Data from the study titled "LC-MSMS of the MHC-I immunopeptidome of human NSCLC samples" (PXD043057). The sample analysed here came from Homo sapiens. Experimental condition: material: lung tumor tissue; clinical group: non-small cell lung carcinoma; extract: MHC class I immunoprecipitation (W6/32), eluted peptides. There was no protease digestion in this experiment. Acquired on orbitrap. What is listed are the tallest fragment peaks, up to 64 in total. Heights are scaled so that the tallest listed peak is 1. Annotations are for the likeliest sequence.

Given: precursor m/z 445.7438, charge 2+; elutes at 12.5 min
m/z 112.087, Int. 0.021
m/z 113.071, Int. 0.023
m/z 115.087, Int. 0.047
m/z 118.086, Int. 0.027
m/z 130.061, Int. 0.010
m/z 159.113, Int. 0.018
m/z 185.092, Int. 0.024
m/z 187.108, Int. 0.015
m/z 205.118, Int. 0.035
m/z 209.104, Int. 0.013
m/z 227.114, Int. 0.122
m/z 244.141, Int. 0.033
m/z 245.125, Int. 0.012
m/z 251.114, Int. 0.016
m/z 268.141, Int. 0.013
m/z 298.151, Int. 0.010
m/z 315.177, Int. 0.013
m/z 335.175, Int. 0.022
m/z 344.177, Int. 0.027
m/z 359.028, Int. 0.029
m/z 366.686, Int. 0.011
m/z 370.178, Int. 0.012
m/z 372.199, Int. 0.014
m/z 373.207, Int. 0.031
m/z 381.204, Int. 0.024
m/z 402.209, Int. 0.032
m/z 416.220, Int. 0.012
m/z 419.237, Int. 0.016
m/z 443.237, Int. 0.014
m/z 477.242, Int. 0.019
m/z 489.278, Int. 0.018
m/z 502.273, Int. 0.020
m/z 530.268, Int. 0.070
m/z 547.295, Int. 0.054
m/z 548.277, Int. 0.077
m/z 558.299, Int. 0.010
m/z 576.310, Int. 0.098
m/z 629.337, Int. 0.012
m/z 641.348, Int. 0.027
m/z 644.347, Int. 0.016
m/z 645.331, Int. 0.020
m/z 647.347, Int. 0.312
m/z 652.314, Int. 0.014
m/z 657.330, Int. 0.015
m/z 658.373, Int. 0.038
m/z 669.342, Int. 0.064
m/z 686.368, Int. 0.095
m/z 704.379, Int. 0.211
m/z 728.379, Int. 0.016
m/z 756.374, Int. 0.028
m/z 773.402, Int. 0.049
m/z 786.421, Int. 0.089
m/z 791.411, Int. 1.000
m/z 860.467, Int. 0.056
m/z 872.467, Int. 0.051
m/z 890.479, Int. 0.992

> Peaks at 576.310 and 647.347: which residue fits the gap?
The match is alanine (A): gap 71.037, residue mass 71.037.

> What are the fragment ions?
118.086 = y1, 205.118 = y2, 489.278 = y4, 576.310 = y5, 647.347 = y6, 244.141 = b2, 315.177 = b3, 402.209 = b4, 530.268 = b5, 686.368 = b6, 773.402 = b7, 187.108 = y2-H2O, 558.299 = y5-H2O, 629.337 = y6-H2O, 786.421 = y7-NH3, 227.114 = b2-NH3, 298.151 = b3-NH3, 669.342 = b6-NH3, 335.175 = b6-NH3++, 756.374 = b7-NH3, 502.273 = a5, 658.373 = a6, 890.479 = precursor, 372.199 = internal SQR, 443.237 = internal RASQ, 112.087 = immonium R-NH3

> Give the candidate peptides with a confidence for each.
SRASQRSV
Confidence: 99%